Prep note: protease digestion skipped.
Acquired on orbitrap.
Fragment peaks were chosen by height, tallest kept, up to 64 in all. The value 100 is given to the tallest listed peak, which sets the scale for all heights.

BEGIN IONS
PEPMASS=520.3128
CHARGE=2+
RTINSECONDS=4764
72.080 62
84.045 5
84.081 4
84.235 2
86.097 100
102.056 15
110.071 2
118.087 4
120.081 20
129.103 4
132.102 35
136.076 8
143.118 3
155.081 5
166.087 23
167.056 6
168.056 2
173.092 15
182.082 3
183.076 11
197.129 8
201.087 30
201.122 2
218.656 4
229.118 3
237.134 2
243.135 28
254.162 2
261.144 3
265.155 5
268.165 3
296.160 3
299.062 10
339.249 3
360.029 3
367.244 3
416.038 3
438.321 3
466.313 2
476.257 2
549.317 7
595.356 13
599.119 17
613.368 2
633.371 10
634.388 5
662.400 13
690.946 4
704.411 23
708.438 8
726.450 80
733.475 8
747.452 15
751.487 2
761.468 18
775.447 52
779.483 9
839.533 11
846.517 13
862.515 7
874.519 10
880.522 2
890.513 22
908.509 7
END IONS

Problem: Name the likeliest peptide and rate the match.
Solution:
#1 EALPRIVEL | secure, 99%

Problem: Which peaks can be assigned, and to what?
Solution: 132.102 = y1, 261.144 = y2, 726.450 = y6, 839.533 = y7, 201.087 = b2, 779.483 = b7, 908.509 = b8, 243.135 = y2-H2O, 708.438 = y6-H2O, 183.076 = b2-H2O, 296.160 = b3-H2O, 549.317 = b5-H2O, 662.400 = b6-H2O, 761.468 = b7-H2O, 890.513 = b8-H2O, 102.056 = a1, 173.092 = a2, 880.522 = a8, 201.122 = int. VE-CO, 229.118 = int. VE, 254.162 = int. PR, 367.244 = int. LPR, 466.313 = int. PRIV, 595.356 = int. PRIVE, 72.080 = immonium V, 84.045 = immonium E-H2O, 86.097 = immonium L/I

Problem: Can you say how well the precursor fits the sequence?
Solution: The calculated value is m/z 520.3109, and the resulting error is +3.6 ppm.

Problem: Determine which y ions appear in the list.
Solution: y1, y2, y6 and y7.

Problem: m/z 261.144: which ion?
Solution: The ion y2 accounts for m/z 261.144: the last 2 residues (EL), charge 1+.